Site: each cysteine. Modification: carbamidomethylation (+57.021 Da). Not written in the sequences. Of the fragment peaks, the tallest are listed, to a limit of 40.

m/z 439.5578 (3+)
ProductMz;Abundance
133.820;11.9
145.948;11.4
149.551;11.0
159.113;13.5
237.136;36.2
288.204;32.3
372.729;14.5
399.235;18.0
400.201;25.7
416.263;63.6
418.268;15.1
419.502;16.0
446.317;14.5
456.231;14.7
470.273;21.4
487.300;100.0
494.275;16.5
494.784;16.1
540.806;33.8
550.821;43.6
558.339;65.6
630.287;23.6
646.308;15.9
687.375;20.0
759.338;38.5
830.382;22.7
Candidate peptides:
* VHYTEQ(+0.98)AAQLR - 99%
Modified residues: deamidation on Q6
Elemental formula: C57H89N17O19
Matched intensity: 65%
Precursor neutral mass: 1315.652 Da
Fragment matches: 288.204 (y2), 416.263 (y3), 487.300 (y4), 558.339 (y5), 687.375 (y6), 237.136 (b2), 400.201 (b3), 630.287 (b5), 759.338 (b6), 830.382 (b7), 399.235 (y3-NH3), 470.273 (y4-NH3)

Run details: Organism: Ferrimicrobium acidiphilum DSM 19497. Experimental condition: strain: DSM 19497; material: cells. The proteins had been digested by trypsin. Fragmentation by HCD; spectra measured on Orbitrap Fusion.